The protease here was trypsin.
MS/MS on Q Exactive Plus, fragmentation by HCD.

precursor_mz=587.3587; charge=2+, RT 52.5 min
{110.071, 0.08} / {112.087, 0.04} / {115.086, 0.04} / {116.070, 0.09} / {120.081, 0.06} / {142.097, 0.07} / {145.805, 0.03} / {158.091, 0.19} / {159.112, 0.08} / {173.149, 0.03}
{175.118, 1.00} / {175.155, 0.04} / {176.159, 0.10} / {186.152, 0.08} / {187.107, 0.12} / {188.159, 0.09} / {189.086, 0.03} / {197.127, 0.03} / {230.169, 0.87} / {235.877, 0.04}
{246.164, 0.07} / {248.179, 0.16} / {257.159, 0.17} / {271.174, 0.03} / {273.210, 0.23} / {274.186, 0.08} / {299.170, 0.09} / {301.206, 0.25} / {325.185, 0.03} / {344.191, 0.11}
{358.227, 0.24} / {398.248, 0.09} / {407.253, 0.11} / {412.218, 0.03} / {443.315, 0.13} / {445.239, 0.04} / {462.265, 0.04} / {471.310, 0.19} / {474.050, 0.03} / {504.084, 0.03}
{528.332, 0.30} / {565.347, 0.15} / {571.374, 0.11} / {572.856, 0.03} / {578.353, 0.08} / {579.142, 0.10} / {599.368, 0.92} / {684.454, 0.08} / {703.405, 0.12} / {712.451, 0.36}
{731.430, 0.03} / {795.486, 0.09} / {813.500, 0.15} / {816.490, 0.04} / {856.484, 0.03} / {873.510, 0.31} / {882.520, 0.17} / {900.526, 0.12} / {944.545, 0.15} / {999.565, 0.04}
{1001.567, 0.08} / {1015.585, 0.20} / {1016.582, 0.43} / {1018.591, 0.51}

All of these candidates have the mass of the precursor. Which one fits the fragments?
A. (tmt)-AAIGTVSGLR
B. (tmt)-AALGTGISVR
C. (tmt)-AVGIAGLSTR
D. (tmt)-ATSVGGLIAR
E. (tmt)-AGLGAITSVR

Option E.

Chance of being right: 0.99
Fragment matches: 112.087: imm. R-NH3 | 158.091: y1-NH3+ | 159.112: SV-CO internal | 175.118: y1+ | 187.107: SV internal | 189.086: TS internal | 230.169: intact tag | 257.159: y2-NH3+ | 273.210: a1+ | 274.186: y2+ | 299.170: GLGA internal | 301.206: b1+ | 344.191: y3-NH3+ | 358.227: b2+ | 443.315: a3+ | 445.239: y4-NH3+ | 462.265: y4+ | 471.310: b3+ | 528.332: b4+ | 571.374: a5+ | 578.353: parent-H2O++ | 599.368: b5+ | 684.454: a6+ | 703.405: y7+ | 712.451: b6+ | 795.486: b7-H2O+ | 813.500: b7+ | 816.490: y8+ | 856.484: y9-NH3+ | 873.510: y9+ | 882.520: b8-H2O+ | 900.526: b8+